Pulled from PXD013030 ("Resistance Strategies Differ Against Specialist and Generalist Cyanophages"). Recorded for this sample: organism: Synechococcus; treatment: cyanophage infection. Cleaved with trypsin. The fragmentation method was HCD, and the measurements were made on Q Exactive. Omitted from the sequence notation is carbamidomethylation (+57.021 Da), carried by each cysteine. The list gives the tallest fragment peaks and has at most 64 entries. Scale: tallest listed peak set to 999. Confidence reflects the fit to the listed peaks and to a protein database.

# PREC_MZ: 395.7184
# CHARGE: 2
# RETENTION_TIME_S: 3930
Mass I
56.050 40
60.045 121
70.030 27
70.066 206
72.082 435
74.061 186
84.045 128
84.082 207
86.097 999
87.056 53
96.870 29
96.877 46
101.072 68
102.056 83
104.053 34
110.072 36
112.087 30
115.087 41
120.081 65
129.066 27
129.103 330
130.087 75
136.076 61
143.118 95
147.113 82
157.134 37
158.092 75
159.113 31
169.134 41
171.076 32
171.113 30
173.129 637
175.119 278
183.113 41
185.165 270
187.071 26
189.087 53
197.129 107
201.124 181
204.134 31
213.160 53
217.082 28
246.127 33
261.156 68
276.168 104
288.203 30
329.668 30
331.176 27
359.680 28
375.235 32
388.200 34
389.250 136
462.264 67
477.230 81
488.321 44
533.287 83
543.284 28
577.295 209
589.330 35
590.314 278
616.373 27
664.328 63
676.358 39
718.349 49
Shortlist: {"SILSQ(deam)GGK": "75%"}
Observed mass: 789.422 Da
Fragment matches: 86.097 [imm. L/I], 173.129 [a2], 129.103 [y1-H2O], 590.314 [y6], 84.082 [imm. K-NH3], 201.124 [b2], 60.045 [a1], 147.113 [y1], 477.230 [y5], 130.087 [y1-NH3], 261.156 [y3], 183.113 [b2-H2O], 204.134 [y2]